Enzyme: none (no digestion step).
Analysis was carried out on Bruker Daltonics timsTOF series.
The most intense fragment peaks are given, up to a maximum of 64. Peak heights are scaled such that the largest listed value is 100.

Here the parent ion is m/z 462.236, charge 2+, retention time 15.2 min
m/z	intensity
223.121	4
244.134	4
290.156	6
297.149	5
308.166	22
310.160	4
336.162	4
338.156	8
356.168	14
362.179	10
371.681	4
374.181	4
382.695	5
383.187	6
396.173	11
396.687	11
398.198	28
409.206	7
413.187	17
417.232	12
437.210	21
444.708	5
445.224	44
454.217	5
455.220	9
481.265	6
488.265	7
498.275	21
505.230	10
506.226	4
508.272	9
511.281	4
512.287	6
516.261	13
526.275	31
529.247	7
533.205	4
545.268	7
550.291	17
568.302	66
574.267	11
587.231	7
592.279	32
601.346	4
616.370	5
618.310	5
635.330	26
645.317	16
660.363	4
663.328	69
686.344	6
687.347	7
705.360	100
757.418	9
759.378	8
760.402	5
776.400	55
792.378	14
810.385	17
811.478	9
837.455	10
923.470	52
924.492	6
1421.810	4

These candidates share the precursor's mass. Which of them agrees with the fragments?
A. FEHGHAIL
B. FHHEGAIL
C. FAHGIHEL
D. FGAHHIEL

Answer: C
Ion matches (b and y): 3 for A, 3 for B, 11 for C and 6 for D.

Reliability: 99%
Annotation: 308.166 (HGI internal); 338.156 (b3-H2O); 356.168 (b3); 396.687 (b7²⁺); 398.198 (y3); 413.187 (b4); 437.210 (GIHE internal); 445.224 (HGIH internal); 498.275 (a5); 511.281 (y4); 526.275 (b5); 550.291 (y5-H2O); 568.302 (y5); 635.330 (a6); 645.317 (b6-H2O); 663.328 (b6); 687.347 (y6-H2O); 705.360 (y6); 776.400 (y7); 792.378 (b7); 923.470 (prec)